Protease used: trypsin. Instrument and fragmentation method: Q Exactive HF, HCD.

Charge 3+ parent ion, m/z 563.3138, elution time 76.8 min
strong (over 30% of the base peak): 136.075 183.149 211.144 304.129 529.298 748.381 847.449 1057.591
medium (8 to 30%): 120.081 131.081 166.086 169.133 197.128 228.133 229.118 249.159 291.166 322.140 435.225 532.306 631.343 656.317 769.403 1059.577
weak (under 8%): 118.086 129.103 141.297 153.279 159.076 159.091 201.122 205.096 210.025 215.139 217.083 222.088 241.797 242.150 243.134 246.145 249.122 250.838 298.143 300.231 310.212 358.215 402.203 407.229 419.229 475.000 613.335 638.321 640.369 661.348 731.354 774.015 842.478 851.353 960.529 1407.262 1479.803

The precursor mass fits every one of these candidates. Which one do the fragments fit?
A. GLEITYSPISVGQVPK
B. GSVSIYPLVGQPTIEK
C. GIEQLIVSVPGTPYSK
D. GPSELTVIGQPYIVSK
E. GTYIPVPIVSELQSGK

Final answer: E, GTYIPVPIVSELQSGK.

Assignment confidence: almost certain
Marked peaks: 129.10 is y1-H2O, 131.08 is a2, 136.08 is immonium Y, 159.08 is b2, 169.13 is internal PV-CO, 183.15 is internal IP-CO, 197.13 is internal PV, 211.14 is internal IP, 215.14 is internal EL-CO, 217.08 is internal SE, 242.15 is internal LQ, 243.13 is internal EL, 291.17 is y3, 304.13 is b3-H2O, 310.21 is internal IPV, 322.14 is b3, 402.20 is y4-NH3, 407.23 is a4, 419.23 is y4, 435.23 is b4, 529.30 is y10++, 532.31 is y5, 613.34 is b6-H2O, 631.34 is b6, 661.35 is y6, 731.35 is y7-NH3, 748.38 is y7, 847.45 is y8, 960.53 is y9, 1057.59 is y10